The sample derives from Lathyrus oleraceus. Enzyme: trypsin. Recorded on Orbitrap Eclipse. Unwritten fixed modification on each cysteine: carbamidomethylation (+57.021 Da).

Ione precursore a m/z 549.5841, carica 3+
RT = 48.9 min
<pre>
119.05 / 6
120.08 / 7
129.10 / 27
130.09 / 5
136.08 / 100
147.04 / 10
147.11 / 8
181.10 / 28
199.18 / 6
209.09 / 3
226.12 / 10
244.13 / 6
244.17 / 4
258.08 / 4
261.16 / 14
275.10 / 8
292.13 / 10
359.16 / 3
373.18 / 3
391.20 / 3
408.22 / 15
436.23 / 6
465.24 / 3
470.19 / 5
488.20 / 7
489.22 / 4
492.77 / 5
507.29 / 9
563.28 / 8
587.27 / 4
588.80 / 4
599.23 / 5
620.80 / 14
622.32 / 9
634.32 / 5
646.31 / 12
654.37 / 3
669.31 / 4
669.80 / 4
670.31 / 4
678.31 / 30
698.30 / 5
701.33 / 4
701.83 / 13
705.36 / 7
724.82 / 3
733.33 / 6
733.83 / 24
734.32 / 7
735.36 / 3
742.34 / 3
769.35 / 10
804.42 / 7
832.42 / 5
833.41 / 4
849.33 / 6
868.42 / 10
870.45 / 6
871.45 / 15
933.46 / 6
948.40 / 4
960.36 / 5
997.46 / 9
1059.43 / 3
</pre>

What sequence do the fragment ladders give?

Charge 3+ and m/z 549.5841 put the neutral mass of the precursor at 1645.730 Da.

y series (read from the C-terminus; start 19.018, water plus a proton):
y1 147.11: +128.09 = K
y2 261.16: +114.05 = N
y3 408.22: +147.06 = F
y4 507.29: +99.07 = V
y5 622.32: +115.03 = D
y6 769.35: +147.03 = M(+15.99)
y7 868.42: +99.07 = V
y8 997.46: +129.04 = E
Subtract the last y ion from the whole peptide (MH+): 649.28 = a gap that this step does not resolve

Partial sequence: [649.28]EVM(+15.99)DVFNK.

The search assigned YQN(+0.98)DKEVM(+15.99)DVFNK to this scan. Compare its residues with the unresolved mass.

Gap 649.28 -> YQN(+0.98)DK (649.271)
Whole peptide: calculated 1645.729 Da, measured 1645.730.

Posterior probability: 0.99
Fragment annotation: 120.08 [immonium F] | 129.10 [y1-H2O] | 130.09 [y1-NH3] | 136.08 [immonium Y] | 147.11 [y1] | 244.13 [y2-NH3] | 261.16 [y2] | 275.10 [b2-NH3] | 292.13 [b2] | 359.16 [internal N(+0.98)DK] | 391.20 [y3-NH3] | 408.22 [y3] | 488.20 [internal N(+0.98)DKE] | 507.29 [y4] | 563.28 [y9^2] | 588.80 [y10-CH4SO^2] | 620.80 [y10^2] | 622.32 [y5] | 646.31 [y11-CH4SO^2] | 669.31 [y11-H2O^2] | 669.80 [y11-NH3^2] | 670.31 [y11-NH3^2 13C] | 678.31 [y11^2] | 705.36 [y6-CH4SO] | 733.33 [y12-H2O^2] | 733.83 [y12-NH3^2] | 742.34 [y12^2] | 769.35 [y6] | 804.42 [y7-CH4SO] | 868.42 [y7] | 933.46 [y8-CH4SO] | 997.46 [y8]